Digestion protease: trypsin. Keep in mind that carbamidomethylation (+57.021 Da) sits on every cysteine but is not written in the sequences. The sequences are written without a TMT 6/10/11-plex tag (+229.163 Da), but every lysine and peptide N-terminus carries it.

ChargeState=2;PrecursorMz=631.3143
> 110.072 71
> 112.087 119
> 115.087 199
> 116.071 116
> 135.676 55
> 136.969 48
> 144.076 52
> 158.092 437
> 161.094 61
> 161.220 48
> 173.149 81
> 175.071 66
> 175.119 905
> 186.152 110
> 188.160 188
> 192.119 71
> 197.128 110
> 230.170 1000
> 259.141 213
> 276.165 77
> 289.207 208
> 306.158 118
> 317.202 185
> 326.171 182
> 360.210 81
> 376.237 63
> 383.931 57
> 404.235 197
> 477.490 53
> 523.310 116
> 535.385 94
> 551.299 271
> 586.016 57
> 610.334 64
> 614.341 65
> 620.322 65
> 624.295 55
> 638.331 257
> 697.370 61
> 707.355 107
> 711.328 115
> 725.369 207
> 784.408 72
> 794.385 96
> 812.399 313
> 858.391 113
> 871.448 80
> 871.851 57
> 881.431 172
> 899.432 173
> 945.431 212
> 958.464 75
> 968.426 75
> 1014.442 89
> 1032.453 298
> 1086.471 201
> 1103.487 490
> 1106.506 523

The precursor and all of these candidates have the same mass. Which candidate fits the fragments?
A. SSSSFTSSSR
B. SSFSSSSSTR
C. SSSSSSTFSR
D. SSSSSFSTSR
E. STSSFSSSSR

Chosen: B (SSFSSSSSTR). Counting the matched b and y ions gives 6 for A, 13 for B, 5 for C, 7 for D and 3 for E.

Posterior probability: 99%
Labelled peaks: {"112.087": "immonium R-NH3", "158.092": "y1-NH3", "175.071": "internal SS", "175.119": "y1", "230.170": "cleaved tag", "259.141": "y2-NH3", "276.165": "y2", "289.207": "a1", "317.202": "b1", "376.237": "a2", "404.235": "b2", "523.310": "a3", "551.299": "b3", "620.322": "b4-H2O", "624.295": "y6", "638.331": "b4", "697.370": "a5", "707.355": "b5-H2O", "711.328": "y7", "725.369": "b5", "784.408": "a6", "794.385": "b6-H2O", "812.399": "b6", "858.391": "y8", "881.431": "b7-H2O", "899.432": "b7", "945.431": "y9"}